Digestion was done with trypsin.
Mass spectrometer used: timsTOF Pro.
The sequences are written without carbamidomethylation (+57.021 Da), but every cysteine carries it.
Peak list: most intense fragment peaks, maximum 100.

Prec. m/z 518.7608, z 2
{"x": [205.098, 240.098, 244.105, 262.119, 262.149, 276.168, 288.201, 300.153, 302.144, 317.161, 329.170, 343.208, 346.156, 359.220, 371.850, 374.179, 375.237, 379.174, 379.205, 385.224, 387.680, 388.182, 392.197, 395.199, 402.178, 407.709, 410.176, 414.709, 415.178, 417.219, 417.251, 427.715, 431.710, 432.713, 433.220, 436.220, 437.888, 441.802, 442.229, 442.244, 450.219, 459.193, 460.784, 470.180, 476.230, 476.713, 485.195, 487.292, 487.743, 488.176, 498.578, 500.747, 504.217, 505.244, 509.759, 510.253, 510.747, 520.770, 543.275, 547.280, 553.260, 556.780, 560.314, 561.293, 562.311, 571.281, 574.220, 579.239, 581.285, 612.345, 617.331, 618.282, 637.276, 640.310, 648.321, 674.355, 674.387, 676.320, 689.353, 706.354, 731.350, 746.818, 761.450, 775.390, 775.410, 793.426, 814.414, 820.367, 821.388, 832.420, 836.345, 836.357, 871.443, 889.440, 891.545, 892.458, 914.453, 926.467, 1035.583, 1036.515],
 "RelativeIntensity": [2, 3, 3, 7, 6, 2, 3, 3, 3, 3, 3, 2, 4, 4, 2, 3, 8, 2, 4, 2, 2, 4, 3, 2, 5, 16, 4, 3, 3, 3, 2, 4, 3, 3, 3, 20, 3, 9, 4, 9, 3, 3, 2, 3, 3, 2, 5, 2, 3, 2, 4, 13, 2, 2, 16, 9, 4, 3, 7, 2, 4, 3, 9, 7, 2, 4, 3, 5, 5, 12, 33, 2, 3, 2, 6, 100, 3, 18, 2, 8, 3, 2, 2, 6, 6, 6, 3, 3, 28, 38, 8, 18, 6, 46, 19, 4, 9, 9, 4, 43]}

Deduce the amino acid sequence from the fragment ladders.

The precursor ion at m/z 518.7608 carries charge 2+, so its neutral mass is 1035.507 Da.

Start at 19.018 (water plus a proton) and follow the y series from the C-terminus:
y2 262.149: +243.131 = a gap (could be D + K, or R + S, in either order)
y3 375.237: +113.088 = L/I
y5 560.314: +185.077 = a gap (could be A + N, or G + Q, in either order)
y6 617.331: +57.017 = G
y7 674.355: +57.024 = G
y8 775.410: +101.055 = T
y9 832.420: +57.010 = G
y10 889.440: +57.020 = G
The last y ion falls 147.07 short of MH+, which corresponds to F

The b-ion series, read from the N-terminus, with a start of 1.007 (one proton):
b2 205.098: +204.091 = a gap (could be F + G, in either order)
b3 262.119: +57.021 = G

Sequence with mass gaps: FGGTGG(185.077 Da)L(243.131 Da). Any L could be I.

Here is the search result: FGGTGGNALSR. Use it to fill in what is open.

NA weighs 185.080, for the gap of 185.077.
SR weighs 243.133, for the gap of 243.131.
Total: 1035.510 Da calculated, 1035.507 Da from the precursor.

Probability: 99%
Explained peaks: y7 = 674.36, y10 = 889.44, p = 1036.52, y9 = 832.42, y6 = 617.33, y10-H2O++ = 436.22, y9-H2O++ = 407.71, p-H2O++ = 509.76, p-NH3++ = 510.25, y5 = 560.31, y3 = 375.24, b3 = 262.12, y8 = 775.41, y2 = 262.15, y10-H2O = 871.44, b5-H2O = 402.18, y8-H2O++ = 379.21, y9-H2O = 814.41, b3-H2O = 244.11, y7-NH3++ = 329.17, b7-NH3 = 574.22, b6-H2O = 459.19, b2 = 205.10